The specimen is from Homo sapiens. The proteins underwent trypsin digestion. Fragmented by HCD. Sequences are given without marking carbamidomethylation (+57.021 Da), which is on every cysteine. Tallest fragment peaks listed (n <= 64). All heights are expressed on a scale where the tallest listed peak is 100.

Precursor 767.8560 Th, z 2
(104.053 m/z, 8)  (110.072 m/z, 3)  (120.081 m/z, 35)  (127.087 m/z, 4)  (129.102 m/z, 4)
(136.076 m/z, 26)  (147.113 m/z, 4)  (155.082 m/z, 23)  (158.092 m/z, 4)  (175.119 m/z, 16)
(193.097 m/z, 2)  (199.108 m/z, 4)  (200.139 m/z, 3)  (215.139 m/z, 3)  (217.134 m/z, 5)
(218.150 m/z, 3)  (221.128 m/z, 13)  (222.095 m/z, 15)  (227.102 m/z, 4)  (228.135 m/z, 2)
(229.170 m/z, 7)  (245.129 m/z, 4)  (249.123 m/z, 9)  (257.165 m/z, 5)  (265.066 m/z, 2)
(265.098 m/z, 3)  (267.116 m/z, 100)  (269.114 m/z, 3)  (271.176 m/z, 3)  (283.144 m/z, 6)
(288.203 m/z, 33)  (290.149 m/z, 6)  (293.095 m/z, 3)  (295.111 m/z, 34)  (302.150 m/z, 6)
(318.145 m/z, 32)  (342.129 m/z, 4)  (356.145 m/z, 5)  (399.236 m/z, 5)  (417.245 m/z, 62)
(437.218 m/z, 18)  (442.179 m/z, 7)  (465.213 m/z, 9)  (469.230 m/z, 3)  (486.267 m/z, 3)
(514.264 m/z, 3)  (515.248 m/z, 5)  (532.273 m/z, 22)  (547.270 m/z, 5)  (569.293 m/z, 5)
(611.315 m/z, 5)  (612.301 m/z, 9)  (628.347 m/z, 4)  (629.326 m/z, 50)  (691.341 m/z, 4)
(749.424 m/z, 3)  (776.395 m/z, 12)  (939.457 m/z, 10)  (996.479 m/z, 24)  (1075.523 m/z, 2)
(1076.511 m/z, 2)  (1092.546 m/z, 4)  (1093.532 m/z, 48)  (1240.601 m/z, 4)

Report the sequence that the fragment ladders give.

Since the precursor at m/z 767.8560 has charge 2+, its neutral mass is 1533.697 Da.

y ladder (C-terminus first), start = water + proton (19.018):
y1 175.119: +156.101 = R
y2 288.203: +113.084 = L/I
y3 417.245: +129.042 = E
y4 532.273: +115.028 = possibly D
y5 629.326: +97.053 = P
y6 776.395: +147.069 = F
y7 939.457: +163.062 = Y
y8 996.479: +57.022 = G
y9 1093.532: +97.053 = P
y10 1240.601: +147.069 = F
Taking the last y ion from MH+ leaves 294.10 = possibly F + M(+15.99), or M + Y (order not shown)

b ions: N-terminus first, starting mass one proton (1.007):
b2 295.111: +294.104 = possibly F + M(+15.99), or M + Y (order not shown)
b3 442.179: +147.068 = F

Reading, N- to C-terminus: <294.104>FPGYFP<115.028>ELR (unresolved stretches are given as masses). L stands for leucine or isoleucine, which have the same mass.

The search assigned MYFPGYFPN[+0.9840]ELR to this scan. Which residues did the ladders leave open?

294.104: MY, 294.104 by calculation
115.028: N[+0.9840], 115.027 by calculation
Its calculated mass is 1533.696 Da, and the precursor gives 1533.697.

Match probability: 99%
Fragment annotation: a2 267.116 | y3 417.245 | y5 629.326 | y9 1093.532 | imm(F) 120.081 | b2 295.111 | y2 288.203 | internal-PGY 318.145 | imm(Y) 136.076 | y8 996.479 | internal-PG 155.082 | y4 532.273 | y1 175.119 | y6 776.395 | y7 939.457 | internal-YFPG 465.213 | y5-NH3 612.301 | imm(M) 104.053 | b3 442.179 | internal-FPG 302.150 | y3-H2O 399.236 | y5-H2O 611.315 | internal-FP-CO 217.134 | y9²⁺ 547.270 | y4-NH3 515.248 | y10 1240.601 | internal-PN[+0.9840]E 342.129 | y1-NH3 158.092 | internal-PG-CO 127.087 | internal-FP 245.129 | y4-H2O 514.264 | y2-NH3 271.176 | y9-H2O 1075.523 | y9-NH3 1076.511